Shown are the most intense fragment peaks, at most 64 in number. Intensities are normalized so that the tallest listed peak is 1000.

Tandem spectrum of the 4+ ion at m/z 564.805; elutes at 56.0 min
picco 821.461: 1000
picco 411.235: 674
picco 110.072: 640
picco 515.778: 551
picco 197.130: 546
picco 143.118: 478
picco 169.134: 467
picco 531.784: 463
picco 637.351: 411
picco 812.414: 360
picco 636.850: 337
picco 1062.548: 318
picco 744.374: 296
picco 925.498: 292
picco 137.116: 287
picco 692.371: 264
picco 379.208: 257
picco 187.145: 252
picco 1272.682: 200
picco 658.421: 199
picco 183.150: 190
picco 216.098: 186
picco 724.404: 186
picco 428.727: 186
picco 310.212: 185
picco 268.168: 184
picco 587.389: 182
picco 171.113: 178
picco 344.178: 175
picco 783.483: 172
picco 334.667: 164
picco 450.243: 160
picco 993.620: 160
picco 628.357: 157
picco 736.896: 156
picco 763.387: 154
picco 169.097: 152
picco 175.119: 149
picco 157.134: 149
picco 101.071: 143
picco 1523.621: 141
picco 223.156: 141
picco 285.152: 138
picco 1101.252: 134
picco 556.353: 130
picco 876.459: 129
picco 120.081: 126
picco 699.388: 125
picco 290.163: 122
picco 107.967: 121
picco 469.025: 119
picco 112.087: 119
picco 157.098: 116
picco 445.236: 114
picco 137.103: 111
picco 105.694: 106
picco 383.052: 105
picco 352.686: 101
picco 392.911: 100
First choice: GIHHGPSVAQPIHLDSTQLSR[+6.0201]
Estimated probability: 90%
Calculated mass: 2255.1866 Da | Share of listed intensity explained: 35% | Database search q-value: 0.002
Labelled peaks:
* 101.07 = imm Q
* 110.07 = imm H
* 143.12 = a2+
* 171.11 = b2+
* 268.17 = y2+
* 290.16 = b3-H2O+
* 334.67 = b7-H2O++
* 428.73 = b9++
* 445.24 = b4+
* 531.78 = y9++
* 636.85 = y11++
* 637.35 = y11++ M+1
* 692.37 = y12-NH3++
* 812.41 = y7+
* 925.50 = y8+
* 1062.55 = y9+
* 1272.68 = y11+

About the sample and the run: organism=Homo sapiens. Quantitative proteomic characterization of stomach (gastric) cancer cell lines using a SILAC-labelled reference proteome as an internal standard. Several gastric cancer cell lines (SNU-1, SNU-5, SNU-16, MKN-45, MKN-74) were analysed with replicates and peptide fractionation. Proteins were subjected to digestion with trypsin. Instrument: Q Exactive; fragmentation: HCD.